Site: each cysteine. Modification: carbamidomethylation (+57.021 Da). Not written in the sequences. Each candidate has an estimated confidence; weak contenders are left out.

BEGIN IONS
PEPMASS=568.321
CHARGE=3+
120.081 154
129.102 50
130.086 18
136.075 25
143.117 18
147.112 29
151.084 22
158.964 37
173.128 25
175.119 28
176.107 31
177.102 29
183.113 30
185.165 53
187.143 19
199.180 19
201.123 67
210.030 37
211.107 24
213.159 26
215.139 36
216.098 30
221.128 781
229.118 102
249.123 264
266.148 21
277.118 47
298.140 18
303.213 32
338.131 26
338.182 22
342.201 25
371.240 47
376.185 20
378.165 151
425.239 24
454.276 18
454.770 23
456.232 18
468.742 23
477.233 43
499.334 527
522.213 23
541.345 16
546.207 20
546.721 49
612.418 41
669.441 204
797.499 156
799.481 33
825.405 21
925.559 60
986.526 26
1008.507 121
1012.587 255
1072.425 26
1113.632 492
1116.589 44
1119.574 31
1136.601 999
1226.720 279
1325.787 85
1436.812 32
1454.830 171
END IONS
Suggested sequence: TFEVITSQQGIPVRK - 99%
Mods: none
Elemental formula: C76H127N21O23
Monoisotopic mass: 1701.9414 Da
Explained intensity: 69%
Bond coverage: 12 of 14
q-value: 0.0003
Source protein: A-type ATP synthase subunit I (NCAV_0070, A0A2K5ANQ4)
Protein positions: 335-349
Protein's organism: Candidatus Nitrosocaldus
Precursor neutral mass: 1701.941 Da
Peak annotations: F immonium (120.081); y1-H2O (129.102); y1-NH3 (130.086); y1 (147.112); internal VI-CO (185.165); internal IT-CO (187.143); internal EV-CO (201.123); internal EV-H2O (211.107); internal VI (213.159); internal IT (215.139); internal SQ (216.098); a2 (221.128); internal EV (229.118); b2 (249.123); internal FE (277.118); y2 (303.213); internal EVI (342.201); internal FEV (376.185); b3 (378.165); y8-NH3++ (454.770); b4 (477.233); y4 (499.334); y5 (612.418); y6 (669.441); y7 (797.499); y8 (925.559); y9 (1012.587); y10 (1113.632); y11 (1226.720); y12 (1325.787); y13-H2O (1436.812); y13 (1454.830)

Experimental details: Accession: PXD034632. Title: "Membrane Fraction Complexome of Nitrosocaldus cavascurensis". Origin (species): Candidatus Nitrosocaldus cavascurensis. Conditions of this sample: material: cell membrane fraction; medium: freshwater medium with 1 mM ammonium chloride and 1 mM pyruvate; setting: bioreactor batch culture at 68 °C, pH 7.0; extract: n-dodecyl-beta-D-maltoside solubilized membrane proteins, blue-native PAGE gel bands. The digestion used trypsin. Mass spectrometer: Q Exactive HF. Fragments with a clear isotope pattern were recalculated as singly charged ions.